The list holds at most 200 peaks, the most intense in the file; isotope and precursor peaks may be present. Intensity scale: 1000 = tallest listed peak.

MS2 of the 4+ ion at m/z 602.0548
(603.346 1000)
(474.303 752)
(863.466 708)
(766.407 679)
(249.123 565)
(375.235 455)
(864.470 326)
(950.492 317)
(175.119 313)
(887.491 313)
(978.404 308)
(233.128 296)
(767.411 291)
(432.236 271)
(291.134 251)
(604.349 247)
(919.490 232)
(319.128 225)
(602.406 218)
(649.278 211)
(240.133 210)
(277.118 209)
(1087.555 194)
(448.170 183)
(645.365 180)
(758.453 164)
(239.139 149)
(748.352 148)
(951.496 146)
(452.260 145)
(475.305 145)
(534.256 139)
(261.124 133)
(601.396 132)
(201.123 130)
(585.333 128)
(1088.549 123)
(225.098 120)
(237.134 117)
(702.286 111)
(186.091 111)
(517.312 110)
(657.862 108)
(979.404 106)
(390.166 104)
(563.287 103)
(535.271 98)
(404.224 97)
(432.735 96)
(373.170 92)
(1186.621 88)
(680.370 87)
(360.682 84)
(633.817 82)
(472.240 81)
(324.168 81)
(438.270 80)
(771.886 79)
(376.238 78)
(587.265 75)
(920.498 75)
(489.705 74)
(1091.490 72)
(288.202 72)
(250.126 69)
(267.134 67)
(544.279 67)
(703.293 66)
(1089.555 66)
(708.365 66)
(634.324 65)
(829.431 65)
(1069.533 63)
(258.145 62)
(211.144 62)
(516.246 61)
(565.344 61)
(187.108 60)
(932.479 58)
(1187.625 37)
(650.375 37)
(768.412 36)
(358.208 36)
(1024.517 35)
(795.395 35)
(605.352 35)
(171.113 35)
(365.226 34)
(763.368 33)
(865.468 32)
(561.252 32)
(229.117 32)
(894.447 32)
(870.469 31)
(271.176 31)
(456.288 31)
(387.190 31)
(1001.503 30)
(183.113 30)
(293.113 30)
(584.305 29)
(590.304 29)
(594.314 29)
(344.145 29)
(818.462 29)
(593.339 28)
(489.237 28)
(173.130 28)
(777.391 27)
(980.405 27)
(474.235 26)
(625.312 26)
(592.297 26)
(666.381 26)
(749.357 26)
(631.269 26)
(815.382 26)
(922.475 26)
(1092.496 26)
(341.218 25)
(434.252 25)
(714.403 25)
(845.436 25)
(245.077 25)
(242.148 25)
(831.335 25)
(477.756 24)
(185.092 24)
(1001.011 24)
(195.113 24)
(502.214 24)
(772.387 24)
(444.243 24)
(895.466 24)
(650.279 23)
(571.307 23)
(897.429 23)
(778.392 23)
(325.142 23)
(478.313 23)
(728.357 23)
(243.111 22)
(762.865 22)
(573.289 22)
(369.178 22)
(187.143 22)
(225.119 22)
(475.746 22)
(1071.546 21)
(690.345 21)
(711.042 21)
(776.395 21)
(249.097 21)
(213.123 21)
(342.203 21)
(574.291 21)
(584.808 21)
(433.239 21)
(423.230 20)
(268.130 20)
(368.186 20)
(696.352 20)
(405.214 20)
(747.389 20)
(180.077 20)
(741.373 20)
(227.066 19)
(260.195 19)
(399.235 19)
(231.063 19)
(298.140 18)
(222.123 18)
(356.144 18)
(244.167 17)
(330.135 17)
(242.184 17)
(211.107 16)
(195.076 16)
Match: FEKEDVDDIKVHSPYEVSIR (secure, 99%)
Calculated mass: 2404.1911 Da
Precursor mass error: -0.4 ppm
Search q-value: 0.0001
Measured neutral mass: 2404.190 Da
Residues whose order the peaks leave open: F1-E2, Y15-E16
Peaks accounted for: 173.130 internal-SI-CO | 175.119 y1 | 183.113 internal-SI-H2O | 185.092 internal-SP | 187.108 internal-VS | 201.123 internal-SI | 225.098 internal-HS | 227.066 internal-ED-H2O | 229.117 internal-DI | 231.063 internal-DD | 233.128 internal-PY-CO | 237.134 internal-VH | 240.133 internal-EK-H2O | 242.184 internal-IK | 245.077 internal-ED | 249.123 a2 | 250.126 a2 M+1 | 258.145 internal-EK | 261.124 internal-PY | 271.176 y2-NH3 | 277.118 b2 | 288.202 y2 | 293.113 internal-YE | 324.168 internal-VHS | 325.142 b5++ | 344.145 internal-EDV | 358.208 y3-NH3 | 369.178 internal-EKE-H2O | 373.170 internal-KED | 375.235 y3 | 376.238 y3 M+1 | 387.190 internal-EKE | 390.166 internal-PYE | 405.214 b3 | 423.230 y7-H2O++ | 432.236 y7++ | 432.735 y7++ M+1 | 433.239 y7++ M+2 | 452.260 internal-KVHS | 456.288 y4-H2O | 472.240 internal-KEDV | 474.303 y4 | 475.305 y4 M+1 | 475.746 y8++ | 478.313 internal-IKVH | 489.237 internal-PYEV | 489.705 b8++ | 502.214 internal-EKED | 516.246 b4-H2O | 534.256 b4 | 535.271 y9-H2O++ | 544.279 y9++ | 585.333 y5-H2O | 631.269 b5-H2O | 649.278 b5 | 650.279 b5 M+1 | 657.862 y11++ | 714.403 y12++ | 728.357 b12++ | 748.352 b6 | 749.357 b6 M+1 | 762.865 b13-H2O++ | 763.368 b13-NH3++ | 766.407 y6 | 767.411 y6 M+1 | 768.412 y6 M+2 | 829.431 y14++ | 863.466 y7 | 864.470 y7 M+1 | 865.468 y7 M+2 | 932.479 y8-H2O | 950.492 y8 | 951.496 y8 M+1 | 978.404 b8 | 979.404 b8 M+1 | 980.405 b8 M+2 | 1069.533 y9-H2O | 1087.555 y9 | 1088.549 y9 M+1 | 1089.555 y9 M+2 | 1091.490 b9 | 1092.496 b9 M+1 | 1186.621 y10 | 1187.625 y10 M+1

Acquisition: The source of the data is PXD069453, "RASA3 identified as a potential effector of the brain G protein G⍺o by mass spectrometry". The sample analysed here came from Mus musculus. Whole brain lysate pretreated with GDP or GTPγS; anti-Gαo or control IgG crosslinked-bead IP; short SDS-PAGE gel plug, in-gel trypsin digestion; nanoACQUITY UPLC C18, Q Exactive Plus DDA HCD. Sample details: material: whole brain lysate immunoprecipitate; treatment: anti-Gαo IP, GDP; dose: 100 µM nucleotide; extract: gel plug in-gel tryptic digest. The protease used was trypsin. MS instrument: Q Exactive Plus.